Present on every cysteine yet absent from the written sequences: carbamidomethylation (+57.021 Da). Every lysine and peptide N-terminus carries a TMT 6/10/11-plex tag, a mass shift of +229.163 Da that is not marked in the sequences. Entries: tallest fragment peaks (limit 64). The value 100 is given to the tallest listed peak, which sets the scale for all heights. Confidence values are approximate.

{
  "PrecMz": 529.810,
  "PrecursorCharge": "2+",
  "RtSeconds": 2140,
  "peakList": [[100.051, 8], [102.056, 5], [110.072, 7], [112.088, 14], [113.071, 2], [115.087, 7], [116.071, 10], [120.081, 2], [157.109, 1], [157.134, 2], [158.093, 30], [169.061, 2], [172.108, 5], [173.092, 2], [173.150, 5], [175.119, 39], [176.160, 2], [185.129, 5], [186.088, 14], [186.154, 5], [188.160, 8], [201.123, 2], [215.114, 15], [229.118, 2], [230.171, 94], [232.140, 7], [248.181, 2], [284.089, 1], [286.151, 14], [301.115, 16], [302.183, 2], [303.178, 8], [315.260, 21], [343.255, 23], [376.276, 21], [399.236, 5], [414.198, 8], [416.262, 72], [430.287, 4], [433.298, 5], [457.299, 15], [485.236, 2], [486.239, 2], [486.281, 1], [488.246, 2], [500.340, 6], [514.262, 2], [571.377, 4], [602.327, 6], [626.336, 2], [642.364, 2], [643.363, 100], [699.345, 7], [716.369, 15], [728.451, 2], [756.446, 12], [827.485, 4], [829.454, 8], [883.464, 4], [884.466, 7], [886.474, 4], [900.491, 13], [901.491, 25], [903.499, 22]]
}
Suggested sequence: INADIAGR (0.80); alternatively other (0.20)
Measured neutral mass: 1057.605 Da
Fragment matches:
m/z 175.119: y1
m/z 232.140: y2
m/z 303.178: y3
m/z 416.262: y4
m/z 602.327: y6
m/z 716.369: y7
m/z 343.255: b1
m/z 457.299: b2
m/z 643.363: b4
m/z 756.446: b5
m/z 827.485: b6
m/z 157.109: y1-18
m/z 158.093: y1-17
m/z 215.114: y2-17
m/z 286.151: y3-17
m/z 399.236: y4-17
m/z 514.262: y5-17
m/z 699.345: y7-17
m/z 626.336: b4-17
m/z 315.260: a1
m/z 500.340: a3
m/z 728.451: a5
m/z 157.134: int IA-28
m/z 185.129: int IA
m/z 186.088: int NA
m/z 201.123: int DI-28
m/z 229.118: int DI
m/z 301.115: int NAD
m/z 414.198: int NADI
m/z 112.088: imm R-17
m/z 230.171: cleaved tag

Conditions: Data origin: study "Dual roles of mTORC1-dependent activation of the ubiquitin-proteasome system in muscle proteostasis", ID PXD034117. The sample derives from Mus musculus. Protein digestion was performed with trypsin. Tandem mass spectra were obtained on Q Exactive HF.